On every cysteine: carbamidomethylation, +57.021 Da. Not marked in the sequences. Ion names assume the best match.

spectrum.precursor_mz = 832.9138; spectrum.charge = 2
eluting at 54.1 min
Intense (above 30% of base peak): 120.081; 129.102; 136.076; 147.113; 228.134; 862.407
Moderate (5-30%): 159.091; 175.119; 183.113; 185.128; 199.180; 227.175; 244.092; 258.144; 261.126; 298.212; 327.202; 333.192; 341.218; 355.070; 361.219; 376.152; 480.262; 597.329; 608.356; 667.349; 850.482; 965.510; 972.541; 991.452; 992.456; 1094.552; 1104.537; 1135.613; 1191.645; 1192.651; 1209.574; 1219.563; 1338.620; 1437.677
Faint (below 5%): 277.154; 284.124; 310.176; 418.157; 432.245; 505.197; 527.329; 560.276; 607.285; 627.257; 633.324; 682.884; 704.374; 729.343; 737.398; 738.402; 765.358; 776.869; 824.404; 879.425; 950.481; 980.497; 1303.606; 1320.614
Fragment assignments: 120.08 -> immonium F | 129.10 -> y1-H2O+ | 147.11 -> y1+ | 159.09 -> immonium W | 228.13 -> b2+ | 310.18 -> b3-NH3+ | 327.20 -> b3+ | 333.19 -> y2+ | 480.26 -> y3+ | 608.36 -> y4+ | 737.40 -> y5+ | 824.40 -> precursor-NH3++ | 850.48 -> y6+ | 965.51 -> y7+ | 1094.55 -> y8+ | 1209.57 -> y9+ | 1320.61 -> y10-H2O+ | 1338.62 -> y10+ | 1437.68 -> y11+
Suggested sequence: LNVEDEDLEKFWK (99%)
Modified residues: none
Calculated mass: 1663.8094 Da
Mass error: +2.2 ppm
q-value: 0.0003
Measured neutral mass: 1663.813 Da

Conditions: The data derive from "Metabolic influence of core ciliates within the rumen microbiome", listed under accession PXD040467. The sample material stems from Bos taurus. Experimental condition: material: rumen fluid; extract: SDS lysate, in-gel tryptic digest. The sample was digested using trypsin. MS instrument: Q Exactive HF.